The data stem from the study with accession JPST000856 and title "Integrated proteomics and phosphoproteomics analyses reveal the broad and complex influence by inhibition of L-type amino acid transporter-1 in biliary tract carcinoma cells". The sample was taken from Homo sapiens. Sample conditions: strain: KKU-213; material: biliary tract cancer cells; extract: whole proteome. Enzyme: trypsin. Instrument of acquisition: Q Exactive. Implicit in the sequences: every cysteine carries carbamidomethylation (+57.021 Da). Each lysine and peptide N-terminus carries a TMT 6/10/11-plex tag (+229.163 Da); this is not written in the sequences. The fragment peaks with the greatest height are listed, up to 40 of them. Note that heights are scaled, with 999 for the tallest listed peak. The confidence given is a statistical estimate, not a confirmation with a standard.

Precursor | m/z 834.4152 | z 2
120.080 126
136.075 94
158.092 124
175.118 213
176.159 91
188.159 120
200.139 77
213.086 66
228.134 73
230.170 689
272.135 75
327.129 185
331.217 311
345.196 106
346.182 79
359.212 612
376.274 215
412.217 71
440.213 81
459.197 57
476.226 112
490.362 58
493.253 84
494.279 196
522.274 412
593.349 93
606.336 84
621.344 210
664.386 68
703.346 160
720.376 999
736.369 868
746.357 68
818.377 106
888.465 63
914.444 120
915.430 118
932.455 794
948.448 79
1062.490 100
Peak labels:
  120.08 imm. F
  136.08 imm. Y
  158.09 y1-NH3+
  175.12 y1+
  200.14 NI-CO internal
  213.09 DP internal
  228.13 NI internal
  230.17 cleaved tag
  272.14 y2-NH3+
  327.13 PN[+0.9840]N internal
  331.22 a1+
  346.18 y3+
  359.21 b1+
  440.21 PN[+0.9840]NI internal
  476.23 y4-NH3+
  493.25 y4+
  494.28 a2+
  522.27 b2+
  593.35 a3+
  606.34 y5+
  621.34 b3+
  703.35 y6-NH3+
  720.38 y6+
  736.37 b4+
  818.38 y7-NH3+
  915.43 y8-NH3+
  932.46 y8+
  948.45 b6+
  1062.49 b7+
Top hit: EYVDPN[+0.9840]NIFGNR
Conf.: secure, 99%
Modified residues: deamidation on N6
Error: +0.3 ppm
Taxon: Homo sapiens
Observed mass: 1666.816 Da
Residues the ladder does not order: P5-N6, G10-N11